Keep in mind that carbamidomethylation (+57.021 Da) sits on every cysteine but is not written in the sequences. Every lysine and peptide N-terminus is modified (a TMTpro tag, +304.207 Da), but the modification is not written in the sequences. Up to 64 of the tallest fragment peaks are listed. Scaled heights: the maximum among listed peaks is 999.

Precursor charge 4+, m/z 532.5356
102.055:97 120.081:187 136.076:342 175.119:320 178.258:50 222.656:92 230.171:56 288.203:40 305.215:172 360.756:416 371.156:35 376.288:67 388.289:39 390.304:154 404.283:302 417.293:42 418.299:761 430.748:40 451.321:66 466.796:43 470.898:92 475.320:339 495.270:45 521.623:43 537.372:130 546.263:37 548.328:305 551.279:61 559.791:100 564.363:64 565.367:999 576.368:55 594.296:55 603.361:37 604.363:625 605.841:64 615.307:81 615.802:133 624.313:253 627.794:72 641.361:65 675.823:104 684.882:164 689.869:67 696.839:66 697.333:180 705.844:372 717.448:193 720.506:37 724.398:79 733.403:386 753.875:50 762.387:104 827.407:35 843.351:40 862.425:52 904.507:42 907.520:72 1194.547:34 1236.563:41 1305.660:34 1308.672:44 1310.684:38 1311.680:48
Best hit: VAELYEEEMRELRR
Confidence in the match: confident
Close rivals: none close
Molecular formula: C85[13C]7H152N24[15N]2O29S | Mass error: +0.9 ppm | Explained intensity: 46% | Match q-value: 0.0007 | Protein: Desmin (Des, P31001) | Position in protein: 150-163 | Species: Mus musculus | Order not fixed by the main ion series: M9-E11, L12-R13
Assignments: E immonium at 102.055; Y immonium at 136.076; y1 at 175.119; y3(2+) at 222.656; tag ion at 305.215; a1 at 376.288; b1 at 404.283; y6(2+) at 430.748; y10(3+) at 470.898; b2 at 475.320; y7(2+) at 495.270; y8-17(2+) at 551.279; y8(2+) at 559.791; a3 at 576.368; b3 at 604.363; y9-18(2+) at 615.307; y9-17(2+) at 615.802; y9(2+) at 624.313; y10-18(2+) at 696.839; y10-17(2+) at 697.333; y10(2+) at 705.844; b4 at 717.448; y11-17(2+) at 753.875; y11(2+) at 762.387; y13(2+) at 862.425

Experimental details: The sample was prepared from Mus musculus. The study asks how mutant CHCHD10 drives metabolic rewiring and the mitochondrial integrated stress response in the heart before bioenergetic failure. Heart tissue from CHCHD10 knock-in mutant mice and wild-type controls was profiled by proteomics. Recorded for this sample: material: heart. Peptides were generated by digestion with trypsin. MS instrument: Orbitrap Fusion Lumos | fragmentation: HCD.